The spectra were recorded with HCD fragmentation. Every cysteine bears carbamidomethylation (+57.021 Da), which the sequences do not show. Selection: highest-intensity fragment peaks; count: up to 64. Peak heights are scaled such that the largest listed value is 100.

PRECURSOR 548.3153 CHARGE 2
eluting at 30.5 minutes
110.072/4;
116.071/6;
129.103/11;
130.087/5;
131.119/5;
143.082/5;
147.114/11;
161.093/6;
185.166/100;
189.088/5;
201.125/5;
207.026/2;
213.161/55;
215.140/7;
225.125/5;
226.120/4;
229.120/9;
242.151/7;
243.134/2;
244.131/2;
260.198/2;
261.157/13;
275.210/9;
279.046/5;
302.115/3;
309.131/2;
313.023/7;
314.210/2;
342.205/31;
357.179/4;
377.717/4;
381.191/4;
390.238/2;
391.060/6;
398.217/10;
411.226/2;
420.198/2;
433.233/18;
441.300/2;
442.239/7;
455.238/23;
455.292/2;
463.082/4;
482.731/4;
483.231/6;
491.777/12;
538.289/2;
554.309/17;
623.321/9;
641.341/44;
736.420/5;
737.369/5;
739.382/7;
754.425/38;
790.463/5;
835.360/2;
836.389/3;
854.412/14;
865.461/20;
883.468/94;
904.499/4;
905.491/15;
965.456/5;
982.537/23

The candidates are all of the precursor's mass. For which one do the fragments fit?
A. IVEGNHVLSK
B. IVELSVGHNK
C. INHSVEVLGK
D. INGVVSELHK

B fits best. b and y ions with a match: 9 for A, 15 for B, 3 for C and 3 for D.

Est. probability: 99%
Peak identities: 147.114 [y1], 261.157 [y2], 398.217 [y3], 455.238 [y4], 554.309 [y5], 641.341 [y6], 754.425 [y7], 377.717 [y7²⁺], 883.468 [y8], 442.239 [y8²⁺], 982.537 [y9], 491.777 [y9²⁺], 213.161 [b2], 342.205 [b3], 455.292 [b4], 129.103 [y1-H2O], 130.087 [y1-NH3], 244.131 [y2-NH3], 381.191 [y3-NH3], 736.420 [y7-H2O], 865.461 [y8-H2O], 433.233 [y8-H2O²⁺], 185.166 [a2], 314.210 [a3], 201.125 [int(LS)], 215.140 [int(EL-CO)], 225.125 [int(EL-H2O)], 229.120 [int(VE)], 243.134 [int(EL)], 309.131 [int(GHN)], 110.072 [imm. H]